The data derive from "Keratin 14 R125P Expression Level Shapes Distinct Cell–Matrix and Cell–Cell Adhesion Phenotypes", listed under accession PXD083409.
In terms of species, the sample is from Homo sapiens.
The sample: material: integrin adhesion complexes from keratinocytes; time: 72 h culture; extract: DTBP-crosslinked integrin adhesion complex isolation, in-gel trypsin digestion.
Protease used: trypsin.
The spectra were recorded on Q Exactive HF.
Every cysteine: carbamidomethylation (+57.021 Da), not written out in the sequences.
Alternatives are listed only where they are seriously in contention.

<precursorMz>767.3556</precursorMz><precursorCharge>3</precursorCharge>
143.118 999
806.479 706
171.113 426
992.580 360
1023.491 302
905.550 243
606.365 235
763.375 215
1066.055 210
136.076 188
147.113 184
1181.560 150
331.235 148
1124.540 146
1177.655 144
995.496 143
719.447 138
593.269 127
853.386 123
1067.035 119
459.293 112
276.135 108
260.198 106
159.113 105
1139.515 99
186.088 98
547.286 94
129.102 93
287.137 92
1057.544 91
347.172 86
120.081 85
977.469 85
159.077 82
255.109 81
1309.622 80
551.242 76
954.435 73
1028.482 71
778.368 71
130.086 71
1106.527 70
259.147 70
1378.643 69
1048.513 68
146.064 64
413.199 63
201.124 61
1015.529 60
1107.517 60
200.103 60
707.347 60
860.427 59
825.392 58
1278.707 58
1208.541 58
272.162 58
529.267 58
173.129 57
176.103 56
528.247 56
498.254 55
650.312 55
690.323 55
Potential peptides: {"[+26.0157]-M[+15.9949]LSTAYEQSAQAAQQVSDSSR": "40%"}
Observed mass: 2299.045 Da
Fragment assignments:
ion	m/z
Y immonium	136.076
a1	146.064
a2	259.147
b2	287.137
b5-18	528.247
y5	551.242
y6	650.312
y7	778.368
y9	977.469
y10	1048.513